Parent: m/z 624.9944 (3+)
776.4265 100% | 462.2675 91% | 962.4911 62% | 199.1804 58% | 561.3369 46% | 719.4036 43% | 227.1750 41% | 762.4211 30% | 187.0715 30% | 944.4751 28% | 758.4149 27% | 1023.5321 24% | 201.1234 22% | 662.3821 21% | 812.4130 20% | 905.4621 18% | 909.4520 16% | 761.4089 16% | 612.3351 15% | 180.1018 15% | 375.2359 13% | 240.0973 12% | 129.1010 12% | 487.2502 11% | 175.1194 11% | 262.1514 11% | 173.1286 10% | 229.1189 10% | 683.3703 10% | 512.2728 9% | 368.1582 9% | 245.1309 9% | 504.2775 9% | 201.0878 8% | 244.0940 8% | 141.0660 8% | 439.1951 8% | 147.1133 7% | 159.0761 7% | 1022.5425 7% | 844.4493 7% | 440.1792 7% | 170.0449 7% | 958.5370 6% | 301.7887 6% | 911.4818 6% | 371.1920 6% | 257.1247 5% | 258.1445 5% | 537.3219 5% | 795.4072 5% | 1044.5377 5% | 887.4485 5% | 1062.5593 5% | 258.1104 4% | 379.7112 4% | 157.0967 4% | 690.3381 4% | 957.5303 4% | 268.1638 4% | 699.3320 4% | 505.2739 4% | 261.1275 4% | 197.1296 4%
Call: ILEQQAEVGEGGTVSLSR - 0.99
Calculated monoisotopic mass: 1871.9589 Da
Share of listed intensity explained: 76%
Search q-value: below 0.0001
Protein's organism: Sordaria macrospora
Measured neutral mass: 1871.961 Da
Order not shown by the fragments: E3-Q5
Ion assignments: 175.12 y1, 262.15 y2, 375.24 y3, 462.27 y4, 561.34 y5, 662.38 y6, 719.40 y7, 776.43 y8, 905.46 y9, 962.49 y10, 227.18 b2, 612.34 b5, 683.37 b6, 812.41 b7, 911.48 b8, 758.41 y8-18, 379.71 y8-18^2+, 887.45 y9-18, 944.48 y10-18, 1044.54 y11-17, 199.18 a2, 129.10 int VG-28, 141.07 int GT-18, 157.10 int VG, 159.08 int GT, 173.13 int TV-28, 187.07 int GE, 201.09 int AE, 201.12 int TV, 229.12 int EV, 240.10 int EQ-18, 244.09 int GEG, 257.12 int QQ, 258.11 int EQ, 258.14 int GTV, 371.19 int LEQ

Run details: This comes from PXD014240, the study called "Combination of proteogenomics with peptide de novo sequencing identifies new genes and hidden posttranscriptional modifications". This one is from Sordaria macrospora. Sample details: strain: R19027 (wild type); genotype: wild type; genome: PRJNA391581; material: mycelium; time: 7 days; medium: BMM liquid medium; method: trypsin digestion, pH 8. Proteolytic enzyme: trypsin.